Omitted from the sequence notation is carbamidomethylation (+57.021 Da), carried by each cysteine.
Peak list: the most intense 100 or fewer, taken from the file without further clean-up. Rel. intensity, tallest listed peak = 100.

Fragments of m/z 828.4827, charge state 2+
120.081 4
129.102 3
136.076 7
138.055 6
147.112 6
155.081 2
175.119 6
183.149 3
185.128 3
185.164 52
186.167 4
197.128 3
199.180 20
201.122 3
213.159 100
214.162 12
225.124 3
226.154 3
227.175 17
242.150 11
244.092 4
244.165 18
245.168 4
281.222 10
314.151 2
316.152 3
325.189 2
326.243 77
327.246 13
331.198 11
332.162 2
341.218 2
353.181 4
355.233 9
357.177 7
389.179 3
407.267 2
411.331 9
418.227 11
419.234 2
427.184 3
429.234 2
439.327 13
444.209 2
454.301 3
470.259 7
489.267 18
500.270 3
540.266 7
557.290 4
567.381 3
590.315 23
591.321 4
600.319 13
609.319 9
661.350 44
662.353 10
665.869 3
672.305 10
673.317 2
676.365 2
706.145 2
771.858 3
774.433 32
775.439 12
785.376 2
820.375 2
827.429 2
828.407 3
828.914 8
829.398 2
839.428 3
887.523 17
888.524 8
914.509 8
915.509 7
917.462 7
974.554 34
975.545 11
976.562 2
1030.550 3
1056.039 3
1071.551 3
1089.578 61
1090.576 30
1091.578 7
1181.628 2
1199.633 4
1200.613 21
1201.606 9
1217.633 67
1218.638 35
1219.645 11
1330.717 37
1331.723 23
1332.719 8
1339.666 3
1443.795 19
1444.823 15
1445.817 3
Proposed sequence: LVLLQDSLLATASSPK (0.99)
Modifications: none | Precursor mass error: +0.2 ppm | Source protein: Cytoskeleton-associated protein 5 (CKAP5, Q14008) | Protein positions: 1689-1704 | Organism: Homo sapiens | Measured neutral mass: 1654.951 Da | Stretches of unproven order: L1-V2
Assigned peaks: 129.102 is y1-18, 147.112 is y1, 185.128 is LA internal, 185.164 is a2, 186.167 is a2 13C, 199.180 is LL-28 internal, 201.122 is SL internal, 213.159 is b2, 214.162 is b2 13C, 226.154 is y2-18, 227.175 is LL internal, 242.150 is LQ internal, 244.092 is QD internal, 244.165 is y2, 245.168 is y2 13C, 316.152 is DSL internal, 326.243 is b3, 327.246 is b3 13C, 331.198 is y3, 355.233 is LLQ internal, 357.177 is LQD internal, 411.331 is a4, 418.227 is y4, 419.234 is y4 13C, 429.234 is DSLL internal, 439.327 is b4, 444.209 is LQDS internal, 454.301 is VLLQ internal, 470.259 is LLQD internal, 489.267 is y5, 567.381 is b5, 590.315 is y6, 591.321 is y6 13C, 600.319 is y12-18^2, 609.319 is y12^2, 661.350 is y7, 662.353 is y7 13C, 665.869 is y13^2, 774.433 is y8, 775.439 is y8 13C, 887.523 is y9, 888.524 is y9 13C, 974.554 is y10, 1089.578 is y11, 1090.576 is y11 13C, 1091.578 is y11 13C2, 1199.633 is y12-18, 1200.613 is y12-17, 1201.606 is y12-17 13C, 1217.633 is y12, 1218.638 is y12 13C, 1219.645 is y12 13C2, 1330.717 is y13, 1331.723 is y13 13C, 1332.719 is y13 13C2, 1443.795 is y14

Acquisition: Sample origin: Homo sapiens. Experimental condition: strain: K562; treatment: none (nuclear proteome); extract: nuclear extract, FASP digest; method: label-free, SAX fractionation; fraction: SAX pH 8. Fragmentation used: HCD.